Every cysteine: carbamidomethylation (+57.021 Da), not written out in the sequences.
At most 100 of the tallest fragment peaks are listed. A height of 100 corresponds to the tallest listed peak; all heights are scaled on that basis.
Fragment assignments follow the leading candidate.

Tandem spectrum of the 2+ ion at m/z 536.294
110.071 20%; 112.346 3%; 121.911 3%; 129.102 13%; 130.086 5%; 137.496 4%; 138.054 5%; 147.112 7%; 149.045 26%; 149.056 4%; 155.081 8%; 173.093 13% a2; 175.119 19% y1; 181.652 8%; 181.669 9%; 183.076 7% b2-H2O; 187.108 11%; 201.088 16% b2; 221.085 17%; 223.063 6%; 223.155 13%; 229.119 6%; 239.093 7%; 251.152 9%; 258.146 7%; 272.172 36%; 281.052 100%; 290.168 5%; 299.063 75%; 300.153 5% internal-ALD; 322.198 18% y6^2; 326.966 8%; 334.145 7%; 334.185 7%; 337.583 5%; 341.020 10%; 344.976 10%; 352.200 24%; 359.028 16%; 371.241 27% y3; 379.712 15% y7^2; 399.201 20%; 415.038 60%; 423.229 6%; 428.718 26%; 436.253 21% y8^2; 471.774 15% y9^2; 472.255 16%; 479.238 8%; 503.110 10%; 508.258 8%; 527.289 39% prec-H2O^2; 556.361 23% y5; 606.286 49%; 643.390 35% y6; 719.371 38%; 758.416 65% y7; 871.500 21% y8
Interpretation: EALDSGKPVR
ID confidence: 0.99
Other candidates: -
PTMs: none; Elemental formula: C45H78N14O16; Theoretical neutral mass: 1070.5720 Da; Share of listed intensity explained: 31%; Bond coverage: 7 of 9; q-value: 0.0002; From protein: Glutamate synthase [NADPH] large chain (gltB, P96218); Protein positions: 1258-1267; Protein's organism: Mycobacterium tuberculosis; Neutral mass: 1070.573 Da; Order taken from the database: G6-K7, P8-V9

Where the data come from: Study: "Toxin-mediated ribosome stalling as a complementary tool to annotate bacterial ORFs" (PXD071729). Sample species: Mycobacterium tuberculosis H37Rv. Protease used: trypsin. The instrument used was Orbitrap Eclipse.